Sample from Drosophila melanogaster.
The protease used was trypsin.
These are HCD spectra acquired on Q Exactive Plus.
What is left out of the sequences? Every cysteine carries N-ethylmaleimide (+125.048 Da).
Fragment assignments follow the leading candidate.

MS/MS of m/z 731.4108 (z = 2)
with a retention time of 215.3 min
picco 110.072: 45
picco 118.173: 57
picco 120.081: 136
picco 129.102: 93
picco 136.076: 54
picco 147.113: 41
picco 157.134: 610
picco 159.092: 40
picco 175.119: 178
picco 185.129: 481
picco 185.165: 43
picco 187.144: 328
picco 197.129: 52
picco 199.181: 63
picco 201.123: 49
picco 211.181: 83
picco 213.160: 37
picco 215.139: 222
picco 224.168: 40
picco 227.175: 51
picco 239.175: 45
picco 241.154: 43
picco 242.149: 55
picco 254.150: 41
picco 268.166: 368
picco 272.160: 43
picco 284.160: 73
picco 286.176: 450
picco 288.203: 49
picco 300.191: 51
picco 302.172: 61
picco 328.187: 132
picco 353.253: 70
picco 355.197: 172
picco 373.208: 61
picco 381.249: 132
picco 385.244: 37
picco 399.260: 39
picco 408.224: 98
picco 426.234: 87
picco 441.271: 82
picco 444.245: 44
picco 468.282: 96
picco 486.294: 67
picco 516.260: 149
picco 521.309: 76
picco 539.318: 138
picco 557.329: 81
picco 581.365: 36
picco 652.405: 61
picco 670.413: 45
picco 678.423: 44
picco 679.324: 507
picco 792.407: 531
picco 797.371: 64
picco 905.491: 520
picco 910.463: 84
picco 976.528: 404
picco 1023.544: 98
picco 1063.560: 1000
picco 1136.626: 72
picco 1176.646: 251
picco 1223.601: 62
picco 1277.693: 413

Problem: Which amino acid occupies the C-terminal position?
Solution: Arginine, symbol R.

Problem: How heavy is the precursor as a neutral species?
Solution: 1460.807 Da [(m/z − 1.00728) × 2].

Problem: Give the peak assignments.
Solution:
1063.56 y8
157.13 a2
792.41 y5
905.49 y6
679.32 y4
185.13 b2
286.18 b3
1277.69 y10
976.53 y7
268.17 b3-H2O
187.14 internal IT-CO
1176.65 y9
215.14 internal IT
175.12 y1
516.26 y3
539.32 b6-H2O
381.25 b4-H2O
468.28 b5-H2O
557.33 b6
284.16 internal TLS-H2O
486.29 b5
199.18 internal LI-CO
373.21 internal TLSA
302.17 internal TLS
652.41 b7-H2O
136.08 Imm-Y
197.13 internal IT-H2O
227.18 internal LI
201.12 internal LS
288.20 y2
670.41 b7
272.16 internal LSA
254.15 internal LSA-H2O
399.26 b4
385.24 internal LSAL

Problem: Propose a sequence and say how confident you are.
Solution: AITLSALIYCLR
Chance of being right: 99%
Alternatives: none

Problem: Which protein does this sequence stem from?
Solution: RE08455p (CG4752, Q8MS45), residues 1032 to 1043; it is shared, with other genes numbering 1.

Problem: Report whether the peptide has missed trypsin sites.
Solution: None were missed.